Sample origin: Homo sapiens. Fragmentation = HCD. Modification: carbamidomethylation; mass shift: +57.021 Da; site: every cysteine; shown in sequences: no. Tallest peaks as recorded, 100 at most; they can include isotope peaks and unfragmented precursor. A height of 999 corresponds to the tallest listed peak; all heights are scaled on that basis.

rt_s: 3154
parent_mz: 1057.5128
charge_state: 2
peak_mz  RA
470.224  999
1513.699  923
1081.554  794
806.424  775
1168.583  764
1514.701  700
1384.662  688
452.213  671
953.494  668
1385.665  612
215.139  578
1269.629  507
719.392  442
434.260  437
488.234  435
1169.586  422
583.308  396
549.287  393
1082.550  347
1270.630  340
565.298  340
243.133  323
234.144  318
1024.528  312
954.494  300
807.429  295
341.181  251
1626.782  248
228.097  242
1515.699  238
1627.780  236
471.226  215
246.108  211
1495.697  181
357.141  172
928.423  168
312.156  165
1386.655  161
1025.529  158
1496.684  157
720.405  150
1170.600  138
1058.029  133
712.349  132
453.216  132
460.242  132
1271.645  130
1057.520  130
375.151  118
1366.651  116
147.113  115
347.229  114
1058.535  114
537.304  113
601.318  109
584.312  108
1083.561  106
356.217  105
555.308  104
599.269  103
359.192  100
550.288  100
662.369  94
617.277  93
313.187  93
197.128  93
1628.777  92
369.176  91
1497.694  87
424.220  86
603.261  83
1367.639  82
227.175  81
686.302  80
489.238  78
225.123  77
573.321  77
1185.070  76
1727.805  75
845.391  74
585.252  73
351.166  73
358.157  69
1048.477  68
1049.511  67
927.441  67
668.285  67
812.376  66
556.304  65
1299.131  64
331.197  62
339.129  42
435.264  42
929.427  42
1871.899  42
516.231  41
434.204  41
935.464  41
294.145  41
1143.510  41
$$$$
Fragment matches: y1+ +K (147.113) | y2+ +S (234.144) | y3+ +L (347.229) | y4+ +S (434.260) | y5+ +D (549.287) | y6+ +L (662.369) | y7+ +G (719.392) | y8+ +S (806.424) | y9+ +F (953.494) | y10+ +A (1024.528) | y11+ +G (1081.554) | y12+ +S (1168.583) | y13+ +T (1269.629) | y14+ +D (1384.662) | y15+ +E (1513.699) | y16+ +I (1626.782) | y19+ +SGT (1871.899) | b2+ +EI (243.133) | b5+ +SGT (488.234) | b6+ +I (601.318) | b8+ +ED (845.391) | y14-H2O+ (1366.651) | y15-H2O+ (1495.697) | y19-H2O++ (927.441) | b2-H2O+ (225.123) | b3-H2O+ (312.156) | b4-H2O+ (369.176) | b5-H2O+ (470.224) | b6-H2O+ (583.308) | b7-H2O+ (712.349) | b9-H2O+ (928.423) | b12-H2O+ (1143.510) | a2+ (215.139) | a5+ (460.242) | a6+ (573.321) | internal SGT-H2O (228.097) | internal SGT (246.108) | internal ISGT (359.192) | y4+ isotope (435.264) | b5-H2O+ isotope (471.226) | b5+ isotope (489.238) | y5+ isotope (550.288) | b6-H2O+ isotope (584.312) | y8+ isotope (807.429) | b9-H2O+ isotope (929.427) | y9+ isotope (954.494) | y10+ isotope (1025.529) | y11+ isotope (1082.550) | y11+ 2nd isotope (1083.561) | y12+ isotope (1169.586) | y13+ isotope (1270.630) | y13+ 2nd isotope (1271.645) | y14+ isotope (1385.665) | y15+ isotope (1514.701) | y15+ 2nd isotope (1515.699) | y16+ isotope (1627.780) | y16+ 2nd isotope (1628.777)
Assignment: EISGTIEDTSGAFSGLDSLSK
Confidence: 90%
Formula: C89H144N22O37
Precursor neutral mass: 2113.011 Da
Stretches of unproven order: E1-I2, S3-T5